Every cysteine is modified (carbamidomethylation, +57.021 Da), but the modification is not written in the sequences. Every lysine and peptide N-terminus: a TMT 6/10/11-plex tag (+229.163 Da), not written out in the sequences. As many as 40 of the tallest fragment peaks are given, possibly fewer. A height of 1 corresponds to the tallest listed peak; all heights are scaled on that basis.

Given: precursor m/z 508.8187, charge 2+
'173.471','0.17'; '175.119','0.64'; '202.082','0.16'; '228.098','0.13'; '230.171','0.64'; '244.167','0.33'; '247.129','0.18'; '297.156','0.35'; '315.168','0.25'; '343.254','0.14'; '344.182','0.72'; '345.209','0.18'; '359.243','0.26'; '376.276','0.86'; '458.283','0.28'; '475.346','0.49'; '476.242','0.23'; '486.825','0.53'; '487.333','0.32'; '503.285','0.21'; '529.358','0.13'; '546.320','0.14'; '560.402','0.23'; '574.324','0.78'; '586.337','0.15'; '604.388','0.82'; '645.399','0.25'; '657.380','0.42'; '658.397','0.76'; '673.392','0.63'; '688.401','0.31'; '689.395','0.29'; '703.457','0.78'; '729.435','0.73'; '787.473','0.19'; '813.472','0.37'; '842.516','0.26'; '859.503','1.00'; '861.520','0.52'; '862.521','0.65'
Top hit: VSLEAIR - 98%
Mods: only the fixed ones
Chemical formula: C42[13C]4H82N11[15N]O13
Monoisotopic mass: 1015.6229 Da
Cleavages seen: 5 of 6
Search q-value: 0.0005
Stretches of unproven order: S2-L3
Peak labels:
| m/z | ion |
|---|---|
| 658.397 | b4 |
| 729.435 | b5 |
| 230.171 | cleaved tag |
| 175.119 | y1 |
| 688.401 | y6 |
| 842.516 | b6 |
| 359.243 | y3 |
| 529.358 | b3 |

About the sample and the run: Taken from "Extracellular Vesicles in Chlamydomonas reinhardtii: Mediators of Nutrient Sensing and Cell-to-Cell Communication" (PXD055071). Source species: Chlamydomonas reinhardtii. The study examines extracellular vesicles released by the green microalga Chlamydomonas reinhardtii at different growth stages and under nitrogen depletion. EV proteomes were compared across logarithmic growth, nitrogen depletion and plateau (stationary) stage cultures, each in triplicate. Sample conditions: material: extracellular vesicles from culture medium. The enzyme used for digestion was trypsin. Instrument used: Orbitrap Fusion. Fragmentation used: HCD.